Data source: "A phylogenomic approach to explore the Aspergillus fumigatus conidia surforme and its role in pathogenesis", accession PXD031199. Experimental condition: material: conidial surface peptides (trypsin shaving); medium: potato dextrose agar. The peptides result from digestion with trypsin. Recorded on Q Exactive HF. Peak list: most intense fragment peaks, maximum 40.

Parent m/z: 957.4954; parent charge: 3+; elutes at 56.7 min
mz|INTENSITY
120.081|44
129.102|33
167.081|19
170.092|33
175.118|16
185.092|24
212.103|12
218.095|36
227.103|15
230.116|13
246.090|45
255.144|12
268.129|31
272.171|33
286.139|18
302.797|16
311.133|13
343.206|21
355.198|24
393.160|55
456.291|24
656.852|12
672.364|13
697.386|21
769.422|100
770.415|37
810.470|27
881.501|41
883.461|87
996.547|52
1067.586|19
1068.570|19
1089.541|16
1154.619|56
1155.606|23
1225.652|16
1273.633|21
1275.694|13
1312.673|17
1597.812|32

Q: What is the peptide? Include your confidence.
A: NMFPEKTQILAPSTSASAINPSELAPR
Probability: 0.99
Alternative assignments: -

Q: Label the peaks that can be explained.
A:
- y1, 175.12
- y2, 272.17
- y3, 343.21
- y4, 456.29
- y6, 672.36
- y7, 769.42
- y8, 883.46
- y9, 996.55
- y10, 1067.59
- y11, 1154.62
- y12, 1225.65
- y13, 1312.67
- y13^2, 656.85
- y16, 1597.81
- b2, 246.09
- b3, 393.16
- b9, 1089.54
- y2-NH3, 255.14
- a2, 218.10
- internal PS-H2O, 167.08
- internal PS, 185.09
- internal NP, 212.10
- internal PE, 227.10
- internal PST-H2O, 268.13
- internal PST, 286.14
- internal PEK, 355.20
- internal PEKTQI, 697.39
- immonium F, 120.08

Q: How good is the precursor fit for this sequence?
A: The calculated m/z is 957.4954, so the error is 0.0 ppm.

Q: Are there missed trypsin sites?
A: 1 left uncut: after K6.

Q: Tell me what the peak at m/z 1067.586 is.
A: m/z 1067.586 is y10: the last 10 residues (AINPSELAPR), charge 1+.

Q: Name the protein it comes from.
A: Ribosome-associated complex subunit SSZ1 (IFM46972_07802, A0A8H3PBM4, Aspergillus udagawae), residues 364 to 390 (shared; other genes: 3).